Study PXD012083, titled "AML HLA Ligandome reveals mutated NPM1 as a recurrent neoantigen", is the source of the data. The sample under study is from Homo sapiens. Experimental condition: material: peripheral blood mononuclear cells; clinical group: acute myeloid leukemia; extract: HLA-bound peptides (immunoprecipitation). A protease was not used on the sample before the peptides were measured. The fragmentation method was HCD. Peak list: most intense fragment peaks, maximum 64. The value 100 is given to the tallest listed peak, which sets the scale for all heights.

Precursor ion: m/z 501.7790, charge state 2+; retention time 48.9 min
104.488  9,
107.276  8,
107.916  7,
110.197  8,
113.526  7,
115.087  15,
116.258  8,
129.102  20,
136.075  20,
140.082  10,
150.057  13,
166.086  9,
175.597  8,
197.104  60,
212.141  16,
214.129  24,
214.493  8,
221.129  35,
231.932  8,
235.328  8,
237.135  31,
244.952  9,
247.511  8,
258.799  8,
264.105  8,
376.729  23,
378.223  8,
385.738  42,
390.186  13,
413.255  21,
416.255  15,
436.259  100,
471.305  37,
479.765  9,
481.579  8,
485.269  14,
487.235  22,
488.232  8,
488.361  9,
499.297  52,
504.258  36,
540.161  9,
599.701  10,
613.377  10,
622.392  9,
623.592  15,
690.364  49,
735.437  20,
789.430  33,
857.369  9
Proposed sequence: GRVSVPRTM (99%)
Mass error: -0.6 ppm; Backbone bonds with an ion: 5 of 8; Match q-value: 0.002; Source protein: Ankyrin repeat domain-containing protein 50 (ANKRD50, Q9ULJ7); Observed mass: 1001.543 Da; Residues whose order the peaks leave open: G1-R2, S4-V5, P6-R7
Peaks accounted for:
104.488  9 = ?,
107.276  8 = ?,
107.916  7 = ?,
110.197  8 = ?,
113.526  7 = ?,
115.087  15 = ?,
116.258  8 = ?,
129.102  20 = ?,
136.075  20 = ?,
140.082  10 = ?,
150.057  13 = y1+,
166.086  9 = ?,
175.597  8 = ?,
197.104  60 = b2-NH3+,
212.141  16 = ?,
214.129  24 = b2+,
214.493  8 = ?,
221.129  35 = ?,
231.932  8 = ?,
235.328  8 = ?,
237.135  31 = ?,
244.952  9 = ?,
247.511  8 = ?,
258.799  8 = ?,
264.105  8 = ?,
376.729  23 = b7++,
378.223  8 = ?,
385.738  42 = ?,
390.186  13 = y3-NH3+,
413.255  21 = ?,
416.255  15 = ?,
436.259  100 = ?,
471.305  37 = a5+,
479.765  9 = ?,
481.579  8 = ?,
485.269  14 = ?,
487.235  22 = y4-NH3+,
488.232  8 = ?,
488.361  9 = ?,
499.297  52 = b5+,
504.258  36 = y4+,
540.161  9 = ?,
599.701  10 = ?,
613.377  10 = ?,
622.392  9 = ?,
623.592  15 = ?,
690.364  49 = y6+,
735.437  20 = ?,
789.430  33 = y7+,
857.369  9 = ?